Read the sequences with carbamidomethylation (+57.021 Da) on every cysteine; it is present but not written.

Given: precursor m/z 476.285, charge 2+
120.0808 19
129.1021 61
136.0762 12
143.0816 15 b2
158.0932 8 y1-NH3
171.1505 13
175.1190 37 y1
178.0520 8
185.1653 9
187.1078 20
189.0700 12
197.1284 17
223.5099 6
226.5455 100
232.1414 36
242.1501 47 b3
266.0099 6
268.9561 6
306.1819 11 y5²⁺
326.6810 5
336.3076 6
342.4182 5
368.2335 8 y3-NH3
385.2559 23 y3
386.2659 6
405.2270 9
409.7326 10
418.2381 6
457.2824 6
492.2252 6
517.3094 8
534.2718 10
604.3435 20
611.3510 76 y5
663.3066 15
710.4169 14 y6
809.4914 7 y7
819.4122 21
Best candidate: AAVVPEPLR
Reliability: 99%
Mods: none
Chemical formula: C43H74N12O12
Monoisotopic mass: 950.5549 Da
Intensity explained: 35%
Cleavages seen: 5 of 8
Protein match: Polyketide synthase (FOMPIDRAFT_55309, S8DP68)
Protein positions: 379-387
Precursor neutral mass: 950.555 Da
Stretches of unproven order: P5-E6, P7-L8

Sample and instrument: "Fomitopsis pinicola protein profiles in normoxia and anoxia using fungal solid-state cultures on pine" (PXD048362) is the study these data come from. Organism: Fomitopsis pinicola. Digest: trypsin. Measured on Orbitrap Exploris 480.